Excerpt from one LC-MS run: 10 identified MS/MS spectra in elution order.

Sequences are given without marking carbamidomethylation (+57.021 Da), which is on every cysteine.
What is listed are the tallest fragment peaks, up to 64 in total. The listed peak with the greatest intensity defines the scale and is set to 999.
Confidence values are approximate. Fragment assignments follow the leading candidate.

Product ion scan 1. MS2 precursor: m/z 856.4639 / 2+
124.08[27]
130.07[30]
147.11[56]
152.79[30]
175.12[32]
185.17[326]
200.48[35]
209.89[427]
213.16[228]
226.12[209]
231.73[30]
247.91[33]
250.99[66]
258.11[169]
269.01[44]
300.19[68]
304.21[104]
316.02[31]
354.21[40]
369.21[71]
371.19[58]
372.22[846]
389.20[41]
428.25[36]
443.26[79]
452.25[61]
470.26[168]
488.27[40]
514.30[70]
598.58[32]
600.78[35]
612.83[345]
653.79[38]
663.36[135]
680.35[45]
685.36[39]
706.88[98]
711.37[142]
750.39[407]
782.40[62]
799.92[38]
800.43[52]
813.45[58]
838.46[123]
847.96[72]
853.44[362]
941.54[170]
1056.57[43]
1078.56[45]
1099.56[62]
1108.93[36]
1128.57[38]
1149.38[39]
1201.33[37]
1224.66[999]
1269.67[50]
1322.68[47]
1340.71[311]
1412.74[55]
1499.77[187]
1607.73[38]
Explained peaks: 147.11 y1, 372.22 y3, 443.26 y4, 514.30 y5, 813.45 y8, 941.54 y9, 1056.57 y10, 1224.66 y12, 612.83 y12^2+, 663.36 y13^2+, 1412.74 y14, 706.88 y14^2+, 1499.77 y15, 750.39 y15^2+, 799.92 y16^2+, 213.16 b2, 300.19 b3, 488.27 b5, 1099.56 b11, 1269.67 b13, 1340.71 b14, 354.21 y3-H2O, 369.21 b4-H2O, 470.26 b5-H2O, 1322.68 b14-H2O, 185.17 a2, 226.12 internal PQ, 371.19 internal AEVA, 428.25 internal KAEV, 800.43 y16^2+ iso1
Possible peptides:
1. LVSSTPADKAEVAAPQK, probability 0.99
PTMs: none | Molecular formula: C74H126N20O26 | Observed mass: 1710.913 Da

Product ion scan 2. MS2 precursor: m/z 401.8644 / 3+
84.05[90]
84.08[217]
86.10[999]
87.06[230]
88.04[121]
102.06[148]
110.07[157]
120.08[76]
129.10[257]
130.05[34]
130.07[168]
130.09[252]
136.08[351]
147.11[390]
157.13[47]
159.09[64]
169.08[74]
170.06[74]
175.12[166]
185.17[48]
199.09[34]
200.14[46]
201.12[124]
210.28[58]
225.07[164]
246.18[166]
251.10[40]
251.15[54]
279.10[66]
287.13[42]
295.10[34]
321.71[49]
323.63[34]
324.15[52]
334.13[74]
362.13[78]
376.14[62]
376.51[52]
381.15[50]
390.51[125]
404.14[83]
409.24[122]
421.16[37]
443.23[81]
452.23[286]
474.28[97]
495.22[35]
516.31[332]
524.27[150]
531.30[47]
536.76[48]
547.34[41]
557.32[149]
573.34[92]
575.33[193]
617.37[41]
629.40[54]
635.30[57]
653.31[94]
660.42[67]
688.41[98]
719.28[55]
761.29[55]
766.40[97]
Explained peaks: 147.11 y1, 246.18 y2, 409.24 y3, 524.27 y4, 653.31 y5, 766.40 y6, 452.23 y7^2+, 129.10 y1-H2O, 130.09 y1-NH3, 635.30 y5-H2O, 443.23 y7-H2O^2+, 536.76 y8-NH3^2+, 421.16 b3-NH3, 87.06 a1, 251.10 internal DY-CO, 251.15 internal HL, 279.10 internal DY, 324.15 internal WH, 495.22 internal HLED, 84.05 imm E-H2O, 84.08 imm K-NH3, 86.10 imm L/I, 88.04 imm D, 102.06 imm E, 110.07 imm H, 136.08 imm Y, 159.09 imm W
Possible peptides:
1. NWHLEDYVK, probability 0.99
PTMs: none | Molecular formula: C56H78N14O16 | Observed mass: 1202.571 Da
Probable second peptide in the scan: RVFATILVER (3+), giving 175.12 y1, 474.28 b4, 516.31 y4, 575.33 b5, 629.40 y5, 688.41 b6

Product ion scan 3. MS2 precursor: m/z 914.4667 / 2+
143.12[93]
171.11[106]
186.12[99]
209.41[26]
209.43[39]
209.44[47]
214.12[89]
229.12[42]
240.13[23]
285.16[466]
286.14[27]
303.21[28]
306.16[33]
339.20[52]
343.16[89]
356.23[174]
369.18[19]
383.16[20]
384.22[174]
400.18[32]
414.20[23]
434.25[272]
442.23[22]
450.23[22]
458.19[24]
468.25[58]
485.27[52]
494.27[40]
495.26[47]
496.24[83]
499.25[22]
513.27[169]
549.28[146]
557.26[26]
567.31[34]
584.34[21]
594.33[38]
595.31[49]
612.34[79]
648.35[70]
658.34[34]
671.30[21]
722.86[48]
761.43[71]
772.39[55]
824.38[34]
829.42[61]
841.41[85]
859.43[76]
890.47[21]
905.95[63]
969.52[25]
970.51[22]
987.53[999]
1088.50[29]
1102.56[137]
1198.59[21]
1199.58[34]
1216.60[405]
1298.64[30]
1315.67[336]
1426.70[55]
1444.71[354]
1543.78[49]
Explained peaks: 303.21 y2, 434.25 y3, 549.28 y4, 648.35 y5, 761.43 y6, 890.47 y7, 987.53 y8, 494.27 y8^2+, 1102.56 y9, 1216.60 y10, 1315.67 y11, 658.34 y11^2+, 1444.71 y12, 722.86 y12^2+, 1543.78 y13, 772.39 y13^2+, 829.42 y14^2+, 171.11 b2, 285.16 b3, 384.22 b4, 513.27 b5, 612.34 b6, 841.41 b8, 969.52 y8-H2O, 970.51 y8-NH3, 1198.59 y10-H2O, 1199.58 y10-NH3, 1298.64 y11-NH3, 1426.70 y12-H2O, 495.26 b5-H2O, 496.24 b5-NH3, 594.33 b6-H2O, 595.31 b6-NH3, 824.38 b8-NH3, 143.12 a2, 356.23 a4, 485.27 a5, 584.34 a6, 905.95 precursor-NH3^2+, 186.12 internal NV-CO, 214.12 internal NV, 229.12 internal VE, 343.16 internal NVE, 442.23 internal NVEV, 458.19 internal EVND
Possible peptides:
1. GLNVEVNDPELVDMRK, probability 0.99
PTMs: none | Molecular formula: C77H130N22O27S | Observed mass: 1826.919 Da

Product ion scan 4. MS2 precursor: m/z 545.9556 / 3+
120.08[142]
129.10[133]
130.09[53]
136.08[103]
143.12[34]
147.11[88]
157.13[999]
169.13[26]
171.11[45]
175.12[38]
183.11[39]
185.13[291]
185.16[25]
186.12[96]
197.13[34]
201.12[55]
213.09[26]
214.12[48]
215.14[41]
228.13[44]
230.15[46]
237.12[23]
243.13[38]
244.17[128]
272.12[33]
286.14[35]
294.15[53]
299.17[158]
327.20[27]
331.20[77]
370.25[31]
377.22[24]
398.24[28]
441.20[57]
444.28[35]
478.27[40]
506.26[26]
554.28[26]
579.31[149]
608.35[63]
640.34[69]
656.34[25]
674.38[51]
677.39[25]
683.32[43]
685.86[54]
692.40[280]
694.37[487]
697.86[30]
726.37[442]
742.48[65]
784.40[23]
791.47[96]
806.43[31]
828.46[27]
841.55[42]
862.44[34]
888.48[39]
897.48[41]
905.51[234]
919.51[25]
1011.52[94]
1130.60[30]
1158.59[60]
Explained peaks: 147.11 y1, 294.15 y2, 640.34 y10^2+, 697.86 y11^2+, 726.37 y12^2+, 185.13 b2, 129.10 y1-H2O, 130.09 y1-NH3, 230.15 y2-CH4SO, 377.22 y3-CH4SO, 608.35 y10-CH4SO^2+, 694.37 y12-CH4SO^2+, 157.13 a2, 272.12 internal GDV, 286.14 internal IGD, 120.08 imm F
Possible peptides:
1. AIGDVLRDQLNFM[Oxidation]K, probability 0.90
PTMs: oxidation on M13 | Molecular formula: C71H118N20O22S | Observed mass: 1634.845 Da
Probable second peptide in the scan: ALNVLTFSPK (2+), giving 244.17 y2, 299.17 b3, 331.20 y3, 398.24 b4, 478.27 y4, 579.31 y5, 692.40 y6, 791.47 y7, 905.51 y8

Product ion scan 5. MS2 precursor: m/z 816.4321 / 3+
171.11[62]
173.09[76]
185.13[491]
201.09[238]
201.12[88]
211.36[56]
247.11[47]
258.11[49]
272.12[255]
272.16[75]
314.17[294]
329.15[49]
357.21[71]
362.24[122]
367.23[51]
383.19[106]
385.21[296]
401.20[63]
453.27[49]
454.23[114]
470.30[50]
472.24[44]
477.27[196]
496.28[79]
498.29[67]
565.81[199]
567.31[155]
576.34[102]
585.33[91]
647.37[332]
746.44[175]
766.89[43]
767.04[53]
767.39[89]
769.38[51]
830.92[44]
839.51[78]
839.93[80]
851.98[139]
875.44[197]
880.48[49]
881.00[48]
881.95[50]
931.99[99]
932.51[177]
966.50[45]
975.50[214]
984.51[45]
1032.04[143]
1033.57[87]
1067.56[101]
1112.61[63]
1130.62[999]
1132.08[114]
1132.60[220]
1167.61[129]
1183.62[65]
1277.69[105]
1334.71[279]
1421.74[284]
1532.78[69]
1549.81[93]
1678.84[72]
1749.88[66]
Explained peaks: 362.24 y3, 477.27 y4, 576.34 y5, 647.37 y6, 746.44 y7, 932.51 y8, 1033.57 y9, 1130.62 y10, 565.81 y10^2+, 1277.69 y11, 1334.71 y12, 1421.74 y13, 1549.81 y14, 1678.84 y15, 839.93 y15^2+, 1749.88 y16, 875.44 y16^2+, 931.99 y17^2+, 975.50 y18^2+, 1032.04 y19^2+, 1067.56 y20^2+, 1132.08 y21^2+, 1167.61 y22^2+, 185.13 b2, 314.17 b3, 385.21 b4, 498.29 b5, 585.33 b6, 1112.61 y10-H2O, 1532.78 y14-NH3, 766.89 y14-NH3^2+, 830.92 y15-H2O^2+, 966.50 y18-H2O^2+, 567.31 b6-H2O, 880.48 b9-H2O, 357.21 a4, 470.30 a5, 171.11 internal VA, 173.09 internal AE-CO, 201.09 internal AE, 201.12 internal LS, 258.11 internal EQ, 272.12 internal AEA, 272.16 internal ALS, 329.15 internal AEQ, 401.20 internal EALS
Possible peptides:
1. IAEALSLAEQSGFPTWVAVDSKK, probability 0.99
PTMs: none | Molecular formula: C111H175N27O35 | Observed mass: 2446.274 Da

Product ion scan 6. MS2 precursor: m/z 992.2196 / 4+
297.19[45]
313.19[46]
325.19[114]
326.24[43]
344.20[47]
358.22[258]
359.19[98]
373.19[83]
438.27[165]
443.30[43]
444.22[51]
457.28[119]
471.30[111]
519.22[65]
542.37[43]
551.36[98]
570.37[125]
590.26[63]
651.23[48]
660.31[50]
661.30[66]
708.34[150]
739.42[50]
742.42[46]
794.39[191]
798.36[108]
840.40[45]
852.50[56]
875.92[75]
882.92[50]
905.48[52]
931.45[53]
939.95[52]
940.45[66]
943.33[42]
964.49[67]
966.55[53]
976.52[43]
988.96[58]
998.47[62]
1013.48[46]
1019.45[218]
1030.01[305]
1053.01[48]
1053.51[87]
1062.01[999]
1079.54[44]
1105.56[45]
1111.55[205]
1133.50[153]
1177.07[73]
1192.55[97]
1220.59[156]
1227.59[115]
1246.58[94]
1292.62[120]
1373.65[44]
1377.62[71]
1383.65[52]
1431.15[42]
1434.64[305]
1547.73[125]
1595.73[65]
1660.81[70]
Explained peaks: 359.19 y3, 519.22 y4, 590.26 y5, 661.30 y6, 798.36 y7, 998.47 y9, 1192.55 y11, 840.40 y15^2+, 875.92 y16^2+, 939.95 y17^2+, 1013.48 y18^2+, 1062.01 y19^2+, 708.34 y19^3+, 1111.55 y20^2+, 1177.07 y21^2+, 1227.59 y22^2+, 1373.65 y24^2+, 1431.15 y25^2+, 358.22 b3, 471.30 b4, 570.37 b5, 742.42 b7, 905.48 b8, 976.52 b9, 1105.56 b10, 1220.59 b11, 1383.65 b12, 1030.01 y19-CH4SO^2+, 1053.01 y19-H2O^2+, 1053.51 y19-NH3^2+, 1079.54 y20-CH4SO^2+, 1595.73 b14-H2O, 443.30 a4, 542.37 a5, 344.20 internal MLV, 373.19 internal PFQ, 444.22 internal PFQA, 457.28 internal LMLV, 940.45 y17^2+ iso1
Possible peptides:
1. ILMLVGDYAEDYETMVPFQALQM[Oxidation]VGHTVHAACPDK, probability 0.99
PTMs: oxidation on M23 | Molecular formula: C175H269N43O54S4 | Observed mass: 3964.849 Da

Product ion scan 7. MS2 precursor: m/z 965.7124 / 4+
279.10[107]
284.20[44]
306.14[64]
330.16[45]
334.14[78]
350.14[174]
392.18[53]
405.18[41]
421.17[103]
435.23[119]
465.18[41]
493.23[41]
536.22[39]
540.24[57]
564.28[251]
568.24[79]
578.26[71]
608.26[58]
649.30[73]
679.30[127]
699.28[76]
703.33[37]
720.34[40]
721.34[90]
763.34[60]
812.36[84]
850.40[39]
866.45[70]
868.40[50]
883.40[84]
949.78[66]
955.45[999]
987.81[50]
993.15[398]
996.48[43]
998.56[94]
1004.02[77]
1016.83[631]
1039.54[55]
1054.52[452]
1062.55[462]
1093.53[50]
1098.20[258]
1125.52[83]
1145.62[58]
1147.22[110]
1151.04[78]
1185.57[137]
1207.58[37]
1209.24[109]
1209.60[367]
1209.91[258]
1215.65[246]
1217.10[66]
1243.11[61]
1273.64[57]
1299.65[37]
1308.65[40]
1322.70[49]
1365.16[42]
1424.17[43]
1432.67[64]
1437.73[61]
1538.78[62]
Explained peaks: 435.23 y3, 564.28 y4, 679.30 y5, 1125.52 y9, 763.34 y12^2+, 1432.67 y24^2+, 955.45 y24^3+, 993.15 y25^3+, 1016.83 y26^3+, 1054.52 y27^3+, 1098.20 y28^3+, 1147.22 y29^3+, 1185.57 y30^3+, 1209.24 y31^3+, 306.14 b3, 421.17 b4, 568.24 b5, 699.28 b6, 812.36 b7, 883.40 b8, 996.48 b9, 1093.53 b10, 1424.17 y24-NH3^2+, 540.24 a5, 334.14 internal ADF, 350.14 internal YAD, 465.18 internal ADFM
Possible peptides:
1. AYADFMLALPAMQQWIAGAREERDFLADDEPYR, probability 0.90
PTMs: none | Molecular formula: C173H255N45O52S2 | Observed mass: 3858.820 Da

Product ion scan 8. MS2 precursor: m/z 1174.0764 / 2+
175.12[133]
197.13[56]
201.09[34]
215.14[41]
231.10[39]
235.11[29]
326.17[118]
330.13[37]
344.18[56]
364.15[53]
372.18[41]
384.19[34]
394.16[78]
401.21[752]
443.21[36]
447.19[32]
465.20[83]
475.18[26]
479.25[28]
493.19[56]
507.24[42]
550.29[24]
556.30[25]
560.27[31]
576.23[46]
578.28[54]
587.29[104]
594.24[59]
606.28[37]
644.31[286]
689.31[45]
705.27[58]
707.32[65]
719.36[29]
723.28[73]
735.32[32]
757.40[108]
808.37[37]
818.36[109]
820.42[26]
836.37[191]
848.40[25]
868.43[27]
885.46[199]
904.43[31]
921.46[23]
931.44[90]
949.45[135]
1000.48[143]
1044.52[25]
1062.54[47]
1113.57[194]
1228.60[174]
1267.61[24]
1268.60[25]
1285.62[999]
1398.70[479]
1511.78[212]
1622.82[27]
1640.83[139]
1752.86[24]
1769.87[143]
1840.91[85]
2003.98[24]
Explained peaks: 175.12 y1, 401.21 y3, 587.29 y4, 644.31 y5, 757.40 y6, 885.46 y7, 1000.48 y8, 1113.57 y9, 1228.60 y10, 1285.62 y11, 1398.70 y12, 1511.78 y13, 1640.83 y14, 1769.87 y15, 1840.91 y16, 2003.98 y17, 215.14 b2, 344.18 b3, 507.24 b4, 578.28 b5, 707.32 b6, 836.37 b7, 949.45 b8, 1062.54 b9, 384.19 y3-NH3, 868.43 y7-NH3, 1267.61 y11-H2O, 1268.60 y11-NH3, 1622.82 y14-H2O, 197.13 b2-H2O, 326.17 b3-H2O, 560.27 b5-H2O, 689.31 b6-H2O, 818.36 b7-H2O, 931.44 b8-H2O, 1044.52 b9-H2O, 479.25 a4, 550.29 a5, 808.37 a7, 921.46 a8, 201.09 internal AE, 231.10 internal TE, 235.11 internal YA, 330.13 internal AEE, 364.15 internal EYA, 372.18 internal EEL, 394.16 internal TEY, 443.21 internal AEEL, 465.20 internal TEYA, 493.19 internal EYAE
Possible peptides:
1. ITEYAEELLGDLDQLGWPER, probability 0.99
PTMs: none | Molecular formula: C105H159N25O36 | Observed mass: 2346.138 Da

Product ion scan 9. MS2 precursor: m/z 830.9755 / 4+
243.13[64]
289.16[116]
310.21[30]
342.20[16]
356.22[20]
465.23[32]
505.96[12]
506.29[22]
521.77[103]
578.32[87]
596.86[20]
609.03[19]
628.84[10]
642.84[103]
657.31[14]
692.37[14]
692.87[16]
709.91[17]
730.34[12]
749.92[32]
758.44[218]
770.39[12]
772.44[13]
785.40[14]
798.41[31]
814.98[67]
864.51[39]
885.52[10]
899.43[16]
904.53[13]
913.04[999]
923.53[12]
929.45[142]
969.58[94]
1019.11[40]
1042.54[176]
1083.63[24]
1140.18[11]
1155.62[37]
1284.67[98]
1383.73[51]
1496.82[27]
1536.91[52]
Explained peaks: 289.16 y3, 923.53 y9, 596.86 y11^2+, 709.91 y13^2+, 758.44 y14^2+, 505.96 y14^3+, 814.98 y15^2+, 864.51 y16^2+, 913.04 y17^2+, 609.03 y17^3+, 969.58 y18^2+, 1019.11 y19^2+, 1083.63 y20^2+, 1140.18 y21^2+, 798.41 b7, 929.45 b8, 465.23 b8^2+, 1042.54 b9, 521.77 b9^2+, 1155.62 b10, 578.32 b10^2+, 1284.67 b11, 642.84 b11^2+, 1383.73 b12, 692.37 b12^2+, 1496.82 b13, 749.92 y14-NH3^2+, 243.13 internal LE, 310.21 internal VLP, 342.20 internal LEV, 356.22 internal ILE, 657.31 internal PEWMI, 770.39 internal PEWMIL, 506.29 y14^3+ iso1, 692.87 b12^2+ iso1
Possible peptides:
1. SGIKPEWMILEVLPVLPPELRPLVPLDGGR, probability 0.90
PTMs: none | Molecular formula: C155H254N38O40S | Observed mass: 3319.873 Da

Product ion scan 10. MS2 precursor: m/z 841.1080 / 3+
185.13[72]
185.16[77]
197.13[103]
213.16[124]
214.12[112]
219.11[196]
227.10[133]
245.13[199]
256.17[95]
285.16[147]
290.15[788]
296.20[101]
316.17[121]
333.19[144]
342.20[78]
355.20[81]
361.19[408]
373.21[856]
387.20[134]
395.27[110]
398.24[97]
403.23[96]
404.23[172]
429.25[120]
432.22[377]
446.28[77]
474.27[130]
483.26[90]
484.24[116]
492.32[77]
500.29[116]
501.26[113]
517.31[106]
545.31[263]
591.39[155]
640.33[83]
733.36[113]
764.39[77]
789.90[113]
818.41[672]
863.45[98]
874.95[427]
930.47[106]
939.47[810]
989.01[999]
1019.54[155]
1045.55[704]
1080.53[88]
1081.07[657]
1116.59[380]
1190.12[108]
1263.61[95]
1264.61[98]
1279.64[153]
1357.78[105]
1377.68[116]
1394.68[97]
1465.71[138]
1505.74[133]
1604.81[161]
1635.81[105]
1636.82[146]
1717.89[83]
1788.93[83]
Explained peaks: 373.21 y3, 501.26 y4, 1279.64 y10, 640.33 y10^2+, 1394.68 y11, 1465.71 y12, 733.36 y12^2+, 789.90 y13^2+, 1635.81 y14, 818.41 y14^2+, 874.95 y15^2+, 939.47 y16^2+, 989.01 y17^2+, 1045.55 y18^2+, 1081.07 y19^2+, 1116.59 y20^2+, 1190.12 y21^2+, 290.15 b3, 361.19 b4, 432.22 b5, 545.31 b6, 355.20 y3-H2O, 483.26 y4-H2O, 484.24 y4-NH3, 930.47 y16-H2O^2+, 333.19 a4, 404.23 a5, 517.31 a6, 185.13 internal AL, 185.16 internal LV-CO, 213.16 internal LV, 219.11 internal AF, 227.10 internal PE, 256.17 internal AAL, 342.20 internal LVE, 403.23 internal FAAL, 1636.82 y14 iso1
Possible peptides:
1. AAFAALVELGLADAFRQFEQPEK, probability 0.99
PTMs: none | Molecular formula: C116H177N29O34 | Observed mass: 2520.302 Da

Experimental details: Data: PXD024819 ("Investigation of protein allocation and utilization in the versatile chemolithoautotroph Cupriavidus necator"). The sample was prepared from Cupriavidus necator H16. Sample conditions: strain: H16 (DSM 428); genome: GCA_000009285.2; material: whole cells; setting: chemostat steady state; medium: minimal medium, ammonium limitation (fructose carbon source); dilution rate: 0.20 per hour. The sample was digested using trypsin. Acquisition details: instrument Q Exactive HF, fragmentation HCD.